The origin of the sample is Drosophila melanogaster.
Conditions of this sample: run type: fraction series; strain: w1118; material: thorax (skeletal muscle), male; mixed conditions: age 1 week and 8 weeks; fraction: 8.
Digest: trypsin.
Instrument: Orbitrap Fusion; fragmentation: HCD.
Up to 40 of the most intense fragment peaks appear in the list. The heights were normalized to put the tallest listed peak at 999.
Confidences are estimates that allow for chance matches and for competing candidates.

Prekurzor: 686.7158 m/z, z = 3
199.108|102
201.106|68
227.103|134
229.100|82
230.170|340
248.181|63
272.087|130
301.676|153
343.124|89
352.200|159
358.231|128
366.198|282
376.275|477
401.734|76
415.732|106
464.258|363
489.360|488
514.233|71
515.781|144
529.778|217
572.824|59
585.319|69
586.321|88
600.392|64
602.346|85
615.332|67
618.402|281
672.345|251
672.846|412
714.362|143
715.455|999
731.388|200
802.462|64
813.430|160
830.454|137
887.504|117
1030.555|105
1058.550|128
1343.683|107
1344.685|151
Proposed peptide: (+229.16)-TRDEVPMLGDPELK(+229.16)
Match probability: 0.99
Mass error: +1.1 ppm
Bond coverage: 10 of 13
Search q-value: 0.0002
Assigned peaks:
- 199.108: internal PE-CO
- 201.106: internal PM-CO
- 227.103: internal PE
- 229.100: internal PM
- 230.170: cleaved tag
- 301.676: b3++
- 358.231: y4++
- 366.198: b4++
- 376.275: y1
- 415.732: b5++
- 464.258: b6++
- 489.360: y2
- 514.233: internal PMLGD
- 529.778: b7++
- 585.319: b3-NH3
- 586.321: b8++
- 600.392: y3-H2O
- 602.346: b3
- 618.402: y3
- 672.345: b10++
- 672.846: b10++ isotope
- 714.362: b4-NH3
- 715.455: y4
- 731.388: b4
- 802.462: a5
- 813.430: b5-NH3
- 830.454: b5
- 887.504: y6
- 1030.555: a7
- 1058.550: b7
- 1343.683: b10
- 1344.685: b10 isotope